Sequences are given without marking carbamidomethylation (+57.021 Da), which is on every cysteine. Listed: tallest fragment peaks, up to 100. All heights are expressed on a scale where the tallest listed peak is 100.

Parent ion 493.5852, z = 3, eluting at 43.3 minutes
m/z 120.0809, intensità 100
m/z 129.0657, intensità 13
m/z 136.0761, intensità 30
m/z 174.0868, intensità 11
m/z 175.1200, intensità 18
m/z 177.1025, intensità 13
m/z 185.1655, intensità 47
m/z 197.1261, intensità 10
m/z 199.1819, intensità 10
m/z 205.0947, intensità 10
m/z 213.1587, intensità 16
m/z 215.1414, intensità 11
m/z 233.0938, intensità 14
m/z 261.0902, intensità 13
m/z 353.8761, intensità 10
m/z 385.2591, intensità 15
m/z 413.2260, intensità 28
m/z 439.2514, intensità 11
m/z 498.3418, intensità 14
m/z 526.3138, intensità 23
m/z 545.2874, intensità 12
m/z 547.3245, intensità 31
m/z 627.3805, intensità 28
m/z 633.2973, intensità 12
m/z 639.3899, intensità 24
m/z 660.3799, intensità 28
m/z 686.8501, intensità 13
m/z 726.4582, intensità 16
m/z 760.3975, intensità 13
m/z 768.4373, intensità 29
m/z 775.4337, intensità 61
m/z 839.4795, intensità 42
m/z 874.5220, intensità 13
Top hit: AGFNSYAELLTHR
Estimated confidence: 99%
Modified residues: none
Monoisotopic mass: 1477.7314 Da
Cleavages seen: 8 of 12
Protein: Zinc finger protein 292 (ZNF292, O60281)
Residues: 759-771
Organism: Homo sapiens
Precursor neutral mass: 1477.734 Da
Explained peaks: 120.0809: imm. F | 839.4795: y7 | 136.0761: imm. Y | 768.4373: y6 | 413.2260: y3 | 639.3899: y5 | 526.3138: y4 | 175.1200: y1 | 129.0657: b2 | 545.2874: y9++ | 215.1414: LT internal

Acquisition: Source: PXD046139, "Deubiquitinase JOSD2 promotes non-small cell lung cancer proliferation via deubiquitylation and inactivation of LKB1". The biological source of the sample is Homo sapiens. Recorded for this sample: material: cell lysate affinity pull-down. The peptides result from digestion with trypsin. Fragment spectra were generated by HCD and measured on Q Exactive Plus.